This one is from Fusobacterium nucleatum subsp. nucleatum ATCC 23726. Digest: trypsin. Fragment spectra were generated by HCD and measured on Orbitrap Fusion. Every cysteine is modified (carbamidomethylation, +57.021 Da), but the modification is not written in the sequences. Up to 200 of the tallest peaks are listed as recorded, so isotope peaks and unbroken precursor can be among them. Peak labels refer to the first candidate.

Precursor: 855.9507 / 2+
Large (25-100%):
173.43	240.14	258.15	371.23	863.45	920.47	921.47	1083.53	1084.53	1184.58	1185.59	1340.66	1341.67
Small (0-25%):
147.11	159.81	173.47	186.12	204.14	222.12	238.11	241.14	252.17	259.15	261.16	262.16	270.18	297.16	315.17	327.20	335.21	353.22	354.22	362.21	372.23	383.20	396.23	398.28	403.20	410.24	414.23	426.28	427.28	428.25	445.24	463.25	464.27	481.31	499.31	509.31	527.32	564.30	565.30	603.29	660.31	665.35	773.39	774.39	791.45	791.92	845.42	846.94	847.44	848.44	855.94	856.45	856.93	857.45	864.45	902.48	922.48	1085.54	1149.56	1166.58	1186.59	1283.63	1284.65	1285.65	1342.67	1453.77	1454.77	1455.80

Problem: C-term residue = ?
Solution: It is lysine (K).

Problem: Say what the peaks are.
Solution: y1 147.11; y2-H2O 186.12; y2 204.14; b2-H2O 240.14; b2-H2O iso1 241.14; b2 258.15; b2 iso1 259.15; y3 261.16; y3 iso1 262.16; int. IGV 270.18; b3-H2O 353.22; y4 362.21; b3 371.23; b3 iso1 372.23; int. KIGV 398.28; b4-H2O 410.24; b4 428.25; y5-H2O 445.24; y5 463.25; b5-H2O 509.31; b5 527.32; y6 564.30; y6 iso1 565.30; y7 665.35; parent-H2O^2+ 846.94; parent-NH3^2+ 847.44; y9 863.45; y9 iso1 864.45; y10-H2O 902.48; y10 920.47; y10 iso1 921.47; y10 iso2 922.48; y11 1083.53; y11 iso1 1084.53; y11 iso2 1085.54; y12-H2O 1166.58; y12 1184.58; y12 iso1 1185.59; y12 iso2 1186.59; y13 1283.63; y14 1340.66; y14 iso1 1341.67; y14 iso2 1342.67; y15 1453.77; y15 iso1 1454.77

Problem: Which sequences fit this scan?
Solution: EKIGVTYGPTTTTTGGK
Chance of being right: 99%

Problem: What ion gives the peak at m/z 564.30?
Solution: That peak, m/z 564.30, is y6: the last 6 residues (TTTGGK), charge 1+.

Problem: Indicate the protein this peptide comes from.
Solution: Protein RecA (recA, Q8RFY0), residues 211 to 227.

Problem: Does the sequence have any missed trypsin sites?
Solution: 1 skipped, after K2.